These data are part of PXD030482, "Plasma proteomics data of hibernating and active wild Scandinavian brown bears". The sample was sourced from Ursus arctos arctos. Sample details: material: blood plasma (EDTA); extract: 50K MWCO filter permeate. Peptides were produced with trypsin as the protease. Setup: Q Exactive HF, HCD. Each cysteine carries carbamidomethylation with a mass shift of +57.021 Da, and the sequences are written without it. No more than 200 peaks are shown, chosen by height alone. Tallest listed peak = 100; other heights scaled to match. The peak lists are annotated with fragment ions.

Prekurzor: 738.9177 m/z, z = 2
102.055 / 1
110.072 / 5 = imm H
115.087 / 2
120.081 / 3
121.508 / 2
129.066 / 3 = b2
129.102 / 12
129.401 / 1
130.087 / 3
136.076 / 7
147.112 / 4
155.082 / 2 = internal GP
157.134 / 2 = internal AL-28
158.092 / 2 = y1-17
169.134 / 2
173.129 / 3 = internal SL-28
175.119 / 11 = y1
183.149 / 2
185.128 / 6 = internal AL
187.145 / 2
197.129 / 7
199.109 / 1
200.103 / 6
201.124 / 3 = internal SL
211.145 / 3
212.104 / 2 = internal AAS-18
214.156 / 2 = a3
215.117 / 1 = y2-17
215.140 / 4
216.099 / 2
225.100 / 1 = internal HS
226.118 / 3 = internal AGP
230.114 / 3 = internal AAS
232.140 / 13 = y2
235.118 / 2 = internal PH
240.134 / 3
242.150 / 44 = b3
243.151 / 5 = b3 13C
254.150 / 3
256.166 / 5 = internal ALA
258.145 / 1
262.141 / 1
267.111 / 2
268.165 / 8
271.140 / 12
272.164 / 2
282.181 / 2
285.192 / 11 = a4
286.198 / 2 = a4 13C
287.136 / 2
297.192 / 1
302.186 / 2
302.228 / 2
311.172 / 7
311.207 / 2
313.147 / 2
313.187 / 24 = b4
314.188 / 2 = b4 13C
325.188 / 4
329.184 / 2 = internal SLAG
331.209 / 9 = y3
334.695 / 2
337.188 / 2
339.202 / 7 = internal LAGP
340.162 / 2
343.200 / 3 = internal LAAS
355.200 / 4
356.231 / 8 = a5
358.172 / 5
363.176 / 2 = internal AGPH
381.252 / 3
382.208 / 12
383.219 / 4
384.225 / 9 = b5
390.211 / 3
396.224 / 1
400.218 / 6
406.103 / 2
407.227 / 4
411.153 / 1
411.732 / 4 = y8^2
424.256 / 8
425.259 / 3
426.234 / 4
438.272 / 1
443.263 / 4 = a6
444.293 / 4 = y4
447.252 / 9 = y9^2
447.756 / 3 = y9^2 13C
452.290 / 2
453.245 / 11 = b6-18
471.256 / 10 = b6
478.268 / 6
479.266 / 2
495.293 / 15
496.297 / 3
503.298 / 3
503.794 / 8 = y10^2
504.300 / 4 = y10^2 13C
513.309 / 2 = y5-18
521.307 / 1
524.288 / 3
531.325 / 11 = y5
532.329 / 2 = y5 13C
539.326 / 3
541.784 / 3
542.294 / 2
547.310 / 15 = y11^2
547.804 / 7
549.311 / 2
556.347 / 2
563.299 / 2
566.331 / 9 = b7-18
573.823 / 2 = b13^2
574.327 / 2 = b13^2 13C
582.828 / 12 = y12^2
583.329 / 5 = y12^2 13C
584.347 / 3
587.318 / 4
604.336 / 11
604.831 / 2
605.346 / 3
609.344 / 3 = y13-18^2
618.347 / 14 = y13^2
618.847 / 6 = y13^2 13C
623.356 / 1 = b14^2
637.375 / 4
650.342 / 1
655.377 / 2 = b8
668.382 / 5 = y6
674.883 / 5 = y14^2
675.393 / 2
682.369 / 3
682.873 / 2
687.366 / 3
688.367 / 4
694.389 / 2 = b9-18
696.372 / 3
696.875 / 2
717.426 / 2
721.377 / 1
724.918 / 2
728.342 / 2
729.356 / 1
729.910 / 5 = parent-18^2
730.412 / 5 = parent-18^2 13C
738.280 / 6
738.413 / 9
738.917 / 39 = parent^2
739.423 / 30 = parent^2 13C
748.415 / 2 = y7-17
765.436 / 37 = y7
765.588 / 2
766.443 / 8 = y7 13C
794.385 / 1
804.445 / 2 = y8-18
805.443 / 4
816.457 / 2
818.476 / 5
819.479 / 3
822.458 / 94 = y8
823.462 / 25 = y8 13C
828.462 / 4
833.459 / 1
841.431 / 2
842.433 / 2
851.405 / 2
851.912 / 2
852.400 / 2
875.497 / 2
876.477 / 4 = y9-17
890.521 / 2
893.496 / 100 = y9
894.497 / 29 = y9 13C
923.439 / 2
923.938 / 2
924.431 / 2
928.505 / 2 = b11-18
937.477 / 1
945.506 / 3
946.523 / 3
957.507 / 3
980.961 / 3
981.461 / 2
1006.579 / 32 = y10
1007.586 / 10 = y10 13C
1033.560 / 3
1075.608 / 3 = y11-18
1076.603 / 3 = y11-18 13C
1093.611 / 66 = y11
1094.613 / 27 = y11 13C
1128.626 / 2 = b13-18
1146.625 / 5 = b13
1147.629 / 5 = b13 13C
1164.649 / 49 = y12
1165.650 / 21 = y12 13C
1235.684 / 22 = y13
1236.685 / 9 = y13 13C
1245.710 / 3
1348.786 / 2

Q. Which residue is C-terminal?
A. Arginine, i.e. R.

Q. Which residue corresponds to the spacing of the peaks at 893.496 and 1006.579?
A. Subtraction gives 113.083, which matches the residue mass of leucine or isoleucine (L/I) (113.084).

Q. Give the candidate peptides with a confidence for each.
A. GALAASLAGPHSIVGR (0.99)